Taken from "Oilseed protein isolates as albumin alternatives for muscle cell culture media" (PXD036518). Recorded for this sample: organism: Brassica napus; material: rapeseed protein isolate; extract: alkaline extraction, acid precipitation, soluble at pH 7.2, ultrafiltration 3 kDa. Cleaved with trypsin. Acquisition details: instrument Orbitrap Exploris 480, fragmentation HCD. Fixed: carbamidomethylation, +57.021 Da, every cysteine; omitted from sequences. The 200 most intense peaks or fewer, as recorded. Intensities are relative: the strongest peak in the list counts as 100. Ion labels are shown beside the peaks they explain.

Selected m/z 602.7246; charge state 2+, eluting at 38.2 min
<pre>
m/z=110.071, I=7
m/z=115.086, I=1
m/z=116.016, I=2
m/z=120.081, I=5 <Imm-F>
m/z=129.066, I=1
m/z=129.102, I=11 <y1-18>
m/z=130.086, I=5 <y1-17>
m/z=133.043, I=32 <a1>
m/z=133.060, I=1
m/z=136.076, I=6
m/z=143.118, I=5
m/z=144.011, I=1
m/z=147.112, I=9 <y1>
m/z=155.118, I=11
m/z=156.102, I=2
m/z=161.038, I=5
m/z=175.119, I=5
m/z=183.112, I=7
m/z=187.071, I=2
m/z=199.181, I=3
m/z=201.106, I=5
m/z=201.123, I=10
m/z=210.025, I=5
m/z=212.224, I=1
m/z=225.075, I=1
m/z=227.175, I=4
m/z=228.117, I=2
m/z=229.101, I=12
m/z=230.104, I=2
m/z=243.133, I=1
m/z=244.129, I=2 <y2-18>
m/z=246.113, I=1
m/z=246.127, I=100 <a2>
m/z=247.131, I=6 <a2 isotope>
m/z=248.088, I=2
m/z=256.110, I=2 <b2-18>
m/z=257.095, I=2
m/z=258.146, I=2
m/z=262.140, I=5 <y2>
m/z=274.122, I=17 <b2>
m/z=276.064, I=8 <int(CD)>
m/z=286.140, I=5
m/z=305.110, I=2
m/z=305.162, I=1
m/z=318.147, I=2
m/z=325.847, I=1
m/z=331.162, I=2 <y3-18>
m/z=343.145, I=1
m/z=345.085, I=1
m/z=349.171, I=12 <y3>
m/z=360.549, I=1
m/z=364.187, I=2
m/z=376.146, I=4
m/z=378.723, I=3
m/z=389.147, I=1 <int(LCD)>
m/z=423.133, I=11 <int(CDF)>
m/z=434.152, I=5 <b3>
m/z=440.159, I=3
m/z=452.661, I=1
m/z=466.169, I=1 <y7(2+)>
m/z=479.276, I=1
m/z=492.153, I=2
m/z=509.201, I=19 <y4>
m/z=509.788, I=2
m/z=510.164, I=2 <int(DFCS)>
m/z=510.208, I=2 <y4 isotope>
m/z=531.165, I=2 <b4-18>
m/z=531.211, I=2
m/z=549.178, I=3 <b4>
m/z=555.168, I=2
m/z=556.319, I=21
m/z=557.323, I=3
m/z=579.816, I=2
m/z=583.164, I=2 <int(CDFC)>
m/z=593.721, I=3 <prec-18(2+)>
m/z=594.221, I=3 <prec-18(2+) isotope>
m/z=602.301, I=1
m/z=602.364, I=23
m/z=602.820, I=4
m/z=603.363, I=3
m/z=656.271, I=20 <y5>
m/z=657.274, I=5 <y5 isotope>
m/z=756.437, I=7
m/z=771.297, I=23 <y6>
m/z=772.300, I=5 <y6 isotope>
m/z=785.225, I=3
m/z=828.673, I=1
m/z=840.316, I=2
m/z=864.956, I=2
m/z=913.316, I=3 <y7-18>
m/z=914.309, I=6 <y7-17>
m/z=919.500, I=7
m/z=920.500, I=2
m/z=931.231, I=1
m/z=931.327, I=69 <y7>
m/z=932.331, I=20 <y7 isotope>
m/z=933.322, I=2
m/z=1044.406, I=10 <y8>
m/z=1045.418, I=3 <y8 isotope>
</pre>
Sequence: CLCDFCSDK (0.99)
Chemical formula: C47H73N13O18S3
Precursor error: -1.0 ppm
Matched intensity: 65%
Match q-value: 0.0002
Order not shown by the fragments: none